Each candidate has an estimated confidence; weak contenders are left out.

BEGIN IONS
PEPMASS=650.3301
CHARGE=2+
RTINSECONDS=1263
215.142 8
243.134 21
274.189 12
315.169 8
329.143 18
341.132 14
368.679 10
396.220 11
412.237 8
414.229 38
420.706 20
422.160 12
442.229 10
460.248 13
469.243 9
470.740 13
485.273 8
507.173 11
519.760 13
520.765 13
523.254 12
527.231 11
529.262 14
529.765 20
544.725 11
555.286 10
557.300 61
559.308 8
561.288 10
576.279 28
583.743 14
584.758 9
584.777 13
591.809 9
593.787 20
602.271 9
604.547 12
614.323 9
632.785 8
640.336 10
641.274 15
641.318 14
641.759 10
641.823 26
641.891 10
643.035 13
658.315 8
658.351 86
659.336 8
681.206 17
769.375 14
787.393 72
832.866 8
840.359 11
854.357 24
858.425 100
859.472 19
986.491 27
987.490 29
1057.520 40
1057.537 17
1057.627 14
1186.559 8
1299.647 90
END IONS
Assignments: 274.189 [y2+ +VR] | 460.248 [y4+ +AD] | 557.300 [y5+ +P] | 658.351 [y6+ +T] | 787.393 [y7+ +E] | 858.425 [y8+ +A] | 986.491 [y10+ +GA] | 1057.520 [y11+ +A] | 529.262 [y11++] | 1186.559 [y12+ +E] | 593.787 [y12++] | 243.134 [b2+ +IE] | 442.229 [b5+ +AGA] | 640.336 [y6-H2O+] | 769.375 [y7-H2O+] | 420.706 [y8-H2O++] | 584.777 [y12-H2O++] | 215.142 [a2+] | 641.318 [precursor-H2O++] | 641.823 [precursor-NH3++] | 1299.647 [precursor+] | 329.143 [int(EAGA)] | 987.490 [y10+ isotope]
Interpretation: IEAGAAETPADVR
Confidence: 99%
Next best: none
Mods: none | Precursor mass error: -0.8 ppm | Cleavages seen: 9 of 12 | Taxon: Caulobacter vibrioides | Residues the ladder does not order: G4-A5, A10-D11, V12-R13

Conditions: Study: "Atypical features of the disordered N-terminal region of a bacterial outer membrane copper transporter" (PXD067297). The sample originates from Caulobacter vibrioides NA1000. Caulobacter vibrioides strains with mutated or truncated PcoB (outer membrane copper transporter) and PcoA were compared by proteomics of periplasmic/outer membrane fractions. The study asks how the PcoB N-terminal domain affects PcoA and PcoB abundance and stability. Conditions of this sample: strain: NA1000; medium: PYE. The peptides result from digestion with trypsin. Instrument of acquisition: timsTOF Pro.